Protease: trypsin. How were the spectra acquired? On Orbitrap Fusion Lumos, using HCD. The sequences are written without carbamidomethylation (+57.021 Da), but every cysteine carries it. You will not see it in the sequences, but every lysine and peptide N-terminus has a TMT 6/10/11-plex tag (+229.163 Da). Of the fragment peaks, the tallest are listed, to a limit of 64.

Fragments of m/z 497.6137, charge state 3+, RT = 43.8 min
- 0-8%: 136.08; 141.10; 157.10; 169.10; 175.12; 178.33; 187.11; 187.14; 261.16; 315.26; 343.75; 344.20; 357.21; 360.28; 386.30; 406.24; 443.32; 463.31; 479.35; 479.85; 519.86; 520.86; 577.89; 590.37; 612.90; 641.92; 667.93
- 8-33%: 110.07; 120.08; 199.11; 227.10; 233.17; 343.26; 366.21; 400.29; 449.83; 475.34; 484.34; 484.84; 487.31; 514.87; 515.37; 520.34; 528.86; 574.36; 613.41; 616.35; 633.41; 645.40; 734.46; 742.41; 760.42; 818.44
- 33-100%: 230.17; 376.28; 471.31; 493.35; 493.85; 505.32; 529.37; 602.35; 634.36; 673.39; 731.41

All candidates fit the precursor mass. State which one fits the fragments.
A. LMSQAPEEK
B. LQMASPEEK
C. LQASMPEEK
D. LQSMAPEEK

The peptide is LQMASPEEK (B). Matched b and y ions per candidate: 7 for A, 11 for B, 8 for C and 8 for D.

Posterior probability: 99%
Annotation: y(1) (376.28), b(2) (471.31), b(3) (602.35), y(2) (505.32), y(3) (634.36), b(4) (673.39), cleaved tag (230.17), y(4) (731.41), y(4)²⁺ (366.21), b(5) (760.42), b(1) (343.26), y(3)-H2O (616.35), int. PE-CO (199.11), a(3) (574.36), int. PE (227.10), b(5)-H2O (742.41), a(4) (645.40), y(2)-H2O (487.31), y(5) (818.44), y(4)-H2O²⁺ (357.21), a(1) (315.26), a(2) (443.32)